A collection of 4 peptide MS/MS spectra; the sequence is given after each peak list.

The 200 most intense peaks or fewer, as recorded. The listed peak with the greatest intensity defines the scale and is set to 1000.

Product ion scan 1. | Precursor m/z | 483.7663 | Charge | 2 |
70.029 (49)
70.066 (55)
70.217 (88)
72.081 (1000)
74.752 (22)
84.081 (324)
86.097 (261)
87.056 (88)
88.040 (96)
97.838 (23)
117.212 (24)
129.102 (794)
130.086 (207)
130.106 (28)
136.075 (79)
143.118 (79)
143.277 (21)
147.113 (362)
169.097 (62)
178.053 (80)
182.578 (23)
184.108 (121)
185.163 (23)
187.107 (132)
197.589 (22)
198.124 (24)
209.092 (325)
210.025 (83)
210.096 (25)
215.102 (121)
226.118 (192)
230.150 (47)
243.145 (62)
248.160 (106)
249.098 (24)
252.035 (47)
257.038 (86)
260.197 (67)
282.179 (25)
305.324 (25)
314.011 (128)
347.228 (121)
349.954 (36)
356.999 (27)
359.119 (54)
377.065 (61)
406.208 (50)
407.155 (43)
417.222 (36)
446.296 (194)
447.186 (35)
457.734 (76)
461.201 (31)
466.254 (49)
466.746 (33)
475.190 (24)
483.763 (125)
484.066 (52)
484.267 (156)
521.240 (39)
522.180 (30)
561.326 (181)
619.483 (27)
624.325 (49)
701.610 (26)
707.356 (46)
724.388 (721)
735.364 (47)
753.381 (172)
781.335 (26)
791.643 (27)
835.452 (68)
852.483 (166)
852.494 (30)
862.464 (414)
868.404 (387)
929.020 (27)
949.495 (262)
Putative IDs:
1. NKYDVSLK: very strong
Modified residues: none; Elemental formula: C43H71N11O14; Calculated monoisotopic mass: 965.5182 Da; Mass error: -0.2 ppm; Share of listed intensity explained: 59%; Backbone bonds with an ion: 7 of 7; Organism: Flavobacterium johnsoniae
Peak assignments: 147.113 -> y(1), 260.197 -> y(2), 347.228 -> y(3), 446.296 -> y(4), 561.326 -> y(5), 724.388 -> y(6), 852.483 -> y(7), 243.145 -> b(2), 406.208 -> b(3), 521.240 -> b(4), 129.102 -> y(1)-H2O, 130.086 -> y(1)-NH3, 707.356 -> y(6)-NH3, 835.452 -> y(7)-NH3, 226.118 -> b(2)-NH3, 87.056 -> a(1), 483.763 -> precursor++, 169.097 -> int VS-H2O, 187.107 -> int VS, 215.102 -> int DV, 72.081 -> imm V, 84.081 -> imm K-NH3, 86.097 -> imm L/I, 88.040 -> imm D, 136.075 -> imm Y, 130.106 -> y(1)-H2O iso1

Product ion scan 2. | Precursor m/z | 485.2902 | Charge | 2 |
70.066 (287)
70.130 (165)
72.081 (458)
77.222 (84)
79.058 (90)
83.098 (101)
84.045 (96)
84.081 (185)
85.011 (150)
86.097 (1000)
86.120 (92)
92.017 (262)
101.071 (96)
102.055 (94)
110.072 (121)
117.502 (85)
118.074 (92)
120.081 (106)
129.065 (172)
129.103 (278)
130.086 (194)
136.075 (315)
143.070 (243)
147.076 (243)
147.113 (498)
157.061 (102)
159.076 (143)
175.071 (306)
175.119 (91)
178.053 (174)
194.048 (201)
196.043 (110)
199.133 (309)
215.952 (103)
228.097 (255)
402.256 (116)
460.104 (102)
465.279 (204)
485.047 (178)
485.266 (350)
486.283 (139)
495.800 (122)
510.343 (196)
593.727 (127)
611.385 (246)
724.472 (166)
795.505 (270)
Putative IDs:
1. SSALTHILK: very strong
Modified residues: none; Elemental formula: C43H76N12O13; Calculated monoisotopic mass: 968.5655 Da; Mass error: +0.4 ppm; Share of listed intensity explained: 46%; Backbone bonds with an ion: 5 of 8; Organism: Flavobacterium johnsoniae
Peak assignments: 147.113 -> y(1), 510.343 -> y(4), 611.385 -> y(5), 724.472 -> y(6), 795.505 -> y(7), 175.071 -> b(2), 129.103 -> y(1)-H2O, 130.086 -> y(1)-NH3, 157.061 -> b(2)-H2O, 228.097 -> b(3)-H2O, 147.076 -> a(2), 159.076 -> int SA, 465.279 -> int LTHI, 84.081 -> imm K-NH3, 86.097 -> imm L/I, 110.072 -> imm H

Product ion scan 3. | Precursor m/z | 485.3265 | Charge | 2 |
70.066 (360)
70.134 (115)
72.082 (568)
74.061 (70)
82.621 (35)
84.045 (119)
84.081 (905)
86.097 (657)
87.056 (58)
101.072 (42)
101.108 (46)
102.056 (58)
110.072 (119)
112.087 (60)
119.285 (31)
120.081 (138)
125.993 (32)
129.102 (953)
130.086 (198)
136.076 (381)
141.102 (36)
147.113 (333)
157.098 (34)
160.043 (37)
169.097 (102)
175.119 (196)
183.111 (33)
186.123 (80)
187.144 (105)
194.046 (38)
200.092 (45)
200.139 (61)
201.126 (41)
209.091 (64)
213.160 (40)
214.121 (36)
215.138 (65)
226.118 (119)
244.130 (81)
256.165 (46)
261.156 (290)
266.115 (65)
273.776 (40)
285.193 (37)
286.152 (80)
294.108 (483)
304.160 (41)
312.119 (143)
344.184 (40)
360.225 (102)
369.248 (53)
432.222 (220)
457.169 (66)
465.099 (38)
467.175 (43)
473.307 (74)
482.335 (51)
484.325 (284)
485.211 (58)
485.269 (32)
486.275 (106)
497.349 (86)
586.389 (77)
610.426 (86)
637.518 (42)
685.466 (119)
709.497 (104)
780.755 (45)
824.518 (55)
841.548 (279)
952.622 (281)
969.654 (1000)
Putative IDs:
1. KGVVILVNK: very strong
Modified residues: none; Elemental formula: C45H84N12O11; Calculated monoisotopic mass: 968.6383 Da; Mass error: +0.2 ppm; Share of listed intensity explained: 49%; Backbone bonds with an ion: 8 of 8; Organism: Flavobacterium johnsoniae
Peak assignments: 147.113 -> y(1), 261.156 -> y(2), 360.225 -> y(3), 473.307 -> y(4), 586.389 -> y(5), 685.466 -> y(6), 841.548 -> y(8), 186.123 -> b(2), 285.193 -> b(3), 497.349 -> b(5), 610.426 -> b(6), 709.497 -> b(7), 129.102 -> y(1)-H2O, 130.086 -> y(1)-NH3, 244.130 -> y(2)-NH3, 824.518 -> y(8)-NH3, 169.097 -> b(2)-NH3, 101.108 -> a(1), 256.165 -> int GVV, 369.248 -> int GVVI, 72.082 -> imm V, 84.081 -> imm K-NH3, 86.097 -> imm L/I, 87.056 -> imm N

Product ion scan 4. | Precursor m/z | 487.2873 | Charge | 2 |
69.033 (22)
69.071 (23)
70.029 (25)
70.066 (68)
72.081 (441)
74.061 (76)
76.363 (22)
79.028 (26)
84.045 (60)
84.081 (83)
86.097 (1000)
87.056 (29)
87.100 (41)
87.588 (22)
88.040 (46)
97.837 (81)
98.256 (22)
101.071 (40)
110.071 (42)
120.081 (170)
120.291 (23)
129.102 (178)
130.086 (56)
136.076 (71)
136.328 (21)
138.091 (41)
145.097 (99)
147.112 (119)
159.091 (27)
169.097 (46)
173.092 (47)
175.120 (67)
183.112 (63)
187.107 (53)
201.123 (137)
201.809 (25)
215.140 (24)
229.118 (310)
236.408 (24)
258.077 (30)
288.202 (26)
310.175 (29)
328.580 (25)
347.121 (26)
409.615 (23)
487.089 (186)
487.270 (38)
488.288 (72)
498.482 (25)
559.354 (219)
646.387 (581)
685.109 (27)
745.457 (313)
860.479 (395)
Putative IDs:
1. IDVSGLTLR: very strong
Modified residues: none; Elemental formula: C42H76N12O14; Calculated monoisotopic mass: 972.5604 Da; Mass error: -0.4 ppm; Share of listed intensity explained: 66%; Backbone bonds with an ion: 6 of 8; Organism: Flavobacterium johnsoniae
Peak assignments: 175.120 -> y(1), 288.202 -> y(2), 559.354 -> y(5), 646.387 -> y(6), 745.457 -> y(7), 860.479 -> y(8), 229.118 -> b(2), 310.175 -> b(3)-H2O, 201.123 -> a(2), 169.097 -> int VS-H2O, 187.107 -> int VS, 215.140 -> int LT, 72.081 -> imm V, 74.061 -> imm T, 86.097 -> imm L/I, 88.040 -> imm D, 87.100 -> imm L/I iso1

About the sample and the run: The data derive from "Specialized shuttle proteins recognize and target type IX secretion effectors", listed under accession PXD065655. The origin of the sample is Flavobacterium johnsoniae. The study asks which PorP/SprF-like shuttle proteins recognize Type B C-terminal domains (CTDs) of type IX secretion substrates in Flavobacterium johnsoniae. Strains producing sfGFP fused to various CTDs, or periplasmic sfGFP as a control, were cross-linked and anti-GFP pull-downs were analysed by label-free quantitative proteomics, with three biological replicates each injected three times. Recorded for this sample: strain: CJ1827 (streptomycin-resistant derivative of ATCC 17061); material: cell lysate; medium: Casitone Yeast Extract (CYE); extract: anti-GFP co-immunoprecipitation after DSSO cross-linking. For digestion, trypsin was used. Mass spectrometer: Q Exactive Plus. Charge deconvolution was applied to those fragments whose charge was readable.